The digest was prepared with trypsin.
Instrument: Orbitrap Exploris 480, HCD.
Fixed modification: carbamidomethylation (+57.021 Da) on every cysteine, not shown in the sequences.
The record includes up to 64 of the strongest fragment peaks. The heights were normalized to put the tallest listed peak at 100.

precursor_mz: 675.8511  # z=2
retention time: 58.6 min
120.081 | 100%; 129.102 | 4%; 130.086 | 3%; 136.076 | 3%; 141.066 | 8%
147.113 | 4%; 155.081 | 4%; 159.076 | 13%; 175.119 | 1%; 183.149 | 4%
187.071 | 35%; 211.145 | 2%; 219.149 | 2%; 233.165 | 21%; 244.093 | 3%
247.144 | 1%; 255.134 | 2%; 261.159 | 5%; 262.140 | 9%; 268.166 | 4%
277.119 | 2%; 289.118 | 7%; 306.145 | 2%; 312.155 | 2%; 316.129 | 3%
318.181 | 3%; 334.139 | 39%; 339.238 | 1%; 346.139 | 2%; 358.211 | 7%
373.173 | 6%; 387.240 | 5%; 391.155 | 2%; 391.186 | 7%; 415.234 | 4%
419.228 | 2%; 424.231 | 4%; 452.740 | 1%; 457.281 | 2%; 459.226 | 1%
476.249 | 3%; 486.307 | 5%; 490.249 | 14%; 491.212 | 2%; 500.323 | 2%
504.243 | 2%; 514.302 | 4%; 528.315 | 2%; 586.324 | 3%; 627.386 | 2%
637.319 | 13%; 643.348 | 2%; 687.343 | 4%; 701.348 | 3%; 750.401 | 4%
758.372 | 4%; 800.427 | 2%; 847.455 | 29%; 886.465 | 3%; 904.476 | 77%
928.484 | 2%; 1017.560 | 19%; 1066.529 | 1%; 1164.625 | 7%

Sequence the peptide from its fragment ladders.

Precursor m/z 675.8511, charge 2+, neutral mass 1349.688 Da.

The y ladder begins at 19.018 (water plus a proton) and is read from the C-terminus:
y1 147.113: +128.095 = K
y2 262.140: +115.027 = D
y3 391.186: +129.046 = E
y4 490.249: +99.063 = V
y5 637.319: +147.070 = F
y6 750.401: +113.082 = L/I
y7 847.455: +97.054 = P
y8 904.476: +57.021 = G
y9 1017.560: +113.084 = L/I
y10 1164.625: +147.065 = F
MH+ minus the last y ion: 186.07 = a gap that could be W, or A + D, or E + G

b ladder as read from the N-terminus, with a proton (1.007) as the base:
b(n) 187.071: +186.064 = a gap that could be W, or A + D, or E + G
b(n) 334.139: +147.068 = F
b(n) 504.243: +170.104 = a gap that could be A + V, or G + L/I

Putting the steps together: <gap 186.064>FLGPLFVEDK. This is not a full sequence. Any L could be I.

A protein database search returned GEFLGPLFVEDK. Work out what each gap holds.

- GE: calculated 186.064, observed 186.064
Total: 1349.687 Da calculated, 1349.688 Da from the precursor.

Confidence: 0.99
Fragment assignments: 120.081 [imm(F)], 129.102 [y_1-18], 130.086 [y_1-17], 147.113 [y_1], 155.081 [internal-GP], 159.076 [a_2], 183.149 [internal-PL-28], 187.071 [b_2], 211.145 [internal-PL], 219.149 [internal-FV-28], 233.165 [internal-FL-28], 247.144 [internal-FV], 261.159 [internal-FL], 262.140 [y_2], 268.166 [internal-LGP], 277.119 [internal-EF], 306.145 [a_3], 316.129 [b_3-18], 318.181 [internal-FLG], 334.139 [b_3], 358.211 [internal-PLF], 373.173 [y_3-18], 391.186 [y_3], 415.234 [internal-FLGP], 424.231 [y_7^2], 452.740 [y_8^2], 457.281 [internal-PLFV], 476.249 [a_5], 490.249 [y_4], 491.212 [internal-FVED], 504.243 [b_5], 586.324 [internal-PLFVE], 637.319 [y_5], 701.348 [internal-PLFVED], 750.401 [y_6], 847.455 [y_7], 886.465 [y_8-18], 904.476 [y_8], 1017.560 [y_9], 1164.625 [y_10]